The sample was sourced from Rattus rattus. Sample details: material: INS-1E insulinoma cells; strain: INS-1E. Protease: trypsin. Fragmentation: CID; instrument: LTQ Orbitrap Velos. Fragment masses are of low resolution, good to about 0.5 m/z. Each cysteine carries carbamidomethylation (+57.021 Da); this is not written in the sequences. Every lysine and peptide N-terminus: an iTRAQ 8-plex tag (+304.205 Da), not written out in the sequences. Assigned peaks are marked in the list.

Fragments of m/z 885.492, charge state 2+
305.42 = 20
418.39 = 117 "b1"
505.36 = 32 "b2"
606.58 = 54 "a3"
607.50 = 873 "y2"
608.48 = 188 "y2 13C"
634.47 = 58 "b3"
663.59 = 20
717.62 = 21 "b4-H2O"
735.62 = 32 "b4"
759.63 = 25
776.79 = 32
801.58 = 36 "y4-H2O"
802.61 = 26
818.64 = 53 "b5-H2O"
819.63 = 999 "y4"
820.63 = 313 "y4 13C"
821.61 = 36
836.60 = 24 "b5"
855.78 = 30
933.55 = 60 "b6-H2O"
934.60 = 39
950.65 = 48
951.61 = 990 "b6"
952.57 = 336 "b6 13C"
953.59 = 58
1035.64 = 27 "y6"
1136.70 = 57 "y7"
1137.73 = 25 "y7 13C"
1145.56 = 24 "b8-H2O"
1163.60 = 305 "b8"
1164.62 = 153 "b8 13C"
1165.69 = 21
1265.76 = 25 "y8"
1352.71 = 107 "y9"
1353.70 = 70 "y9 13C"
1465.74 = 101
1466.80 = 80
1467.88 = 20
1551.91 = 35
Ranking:
  LSETTDPDKR, 0.99
Theoretical neutral mass: 1768.9781 Da
Cleavages seen: 7 of 9
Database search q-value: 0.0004
Observed mass: 1768.969 Da